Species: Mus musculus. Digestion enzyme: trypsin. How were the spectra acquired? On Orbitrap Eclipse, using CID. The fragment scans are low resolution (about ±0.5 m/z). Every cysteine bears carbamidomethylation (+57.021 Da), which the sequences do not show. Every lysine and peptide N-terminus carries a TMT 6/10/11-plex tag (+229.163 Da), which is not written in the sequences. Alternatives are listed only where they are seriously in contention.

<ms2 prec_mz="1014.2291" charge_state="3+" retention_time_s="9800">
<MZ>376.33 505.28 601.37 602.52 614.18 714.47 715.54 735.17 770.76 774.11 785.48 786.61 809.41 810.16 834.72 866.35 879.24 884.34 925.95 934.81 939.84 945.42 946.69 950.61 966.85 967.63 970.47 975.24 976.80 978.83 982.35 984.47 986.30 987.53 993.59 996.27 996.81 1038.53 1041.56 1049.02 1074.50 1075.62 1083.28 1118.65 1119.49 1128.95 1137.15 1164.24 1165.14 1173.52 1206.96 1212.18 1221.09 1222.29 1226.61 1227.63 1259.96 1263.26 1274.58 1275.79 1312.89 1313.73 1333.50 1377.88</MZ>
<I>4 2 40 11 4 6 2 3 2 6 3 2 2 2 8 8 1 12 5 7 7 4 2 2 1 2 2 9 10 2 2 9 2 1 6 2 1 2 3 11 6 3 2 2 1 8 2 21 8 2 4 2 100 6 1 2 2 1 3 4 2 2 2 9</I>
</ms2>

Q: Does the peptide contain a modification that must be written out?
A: None to report.

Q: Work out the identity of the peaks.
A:
- 1221.09: b19^2
- 601.37: y3
- 1164.24: b18^2
- 884.34: b13^2
- 602.52: y3 isotope
- 1049.02: b16^2
- 975.24: b15-18^2
- 984.47: b15^2
- 834.72: b12^2
- 934.81: b14^2
- 714.47: y4
- 1074.50: y7
- 945.42: y6
- 376.33: y1
- 1274.58: y9
- 1075.62: y7 isotope
- 785.48: y5
- 786.61: y5 isotope
- 715.54: y4 isotope

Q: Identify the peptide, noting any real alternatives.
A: RIQEIIEDLEAQVTVECAIPQK
Confidence: 99%

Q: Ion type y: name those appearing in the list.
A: y1, y3, y4, y5, y6, y7 and y9.